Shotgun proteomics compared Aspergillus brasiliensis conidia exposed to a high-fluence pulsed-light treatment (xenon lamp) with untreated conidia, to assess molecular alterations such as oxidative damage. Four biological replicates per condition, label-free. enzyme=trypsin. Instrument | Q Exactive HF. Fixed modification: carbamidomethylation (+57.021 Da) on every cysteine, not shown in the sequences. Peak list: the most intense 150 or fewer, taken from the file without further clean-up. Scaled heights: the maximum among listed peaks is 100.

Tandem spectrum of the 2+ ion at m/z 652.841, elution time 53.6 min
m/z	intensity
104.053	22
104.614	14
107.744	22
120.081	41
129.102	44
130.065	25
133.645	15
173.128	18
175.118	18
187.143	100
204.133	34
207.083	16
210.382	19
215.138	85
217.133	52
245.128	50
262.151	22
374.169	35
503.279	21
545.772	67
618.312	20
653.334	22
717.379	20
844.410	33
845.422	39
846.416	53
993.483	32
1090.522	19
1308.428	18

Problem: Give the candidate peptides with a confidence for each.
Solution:
1. ITPFEVDEAVGK	99%

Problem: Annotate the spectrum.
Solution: 120.081 imm. F, 129.102 y1-H2O, 187.143 a2, 204.133 y2, 215.138 b2, 217.133 int. PF-CO, 245.128 int. PF, 374.169 int. PFE, 503.279 y5, 545.772 y10^2, 618.312 y6, 717.379 y7, 846.416 y8, 993.483 y9

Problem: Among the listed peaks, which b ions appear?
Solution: b2.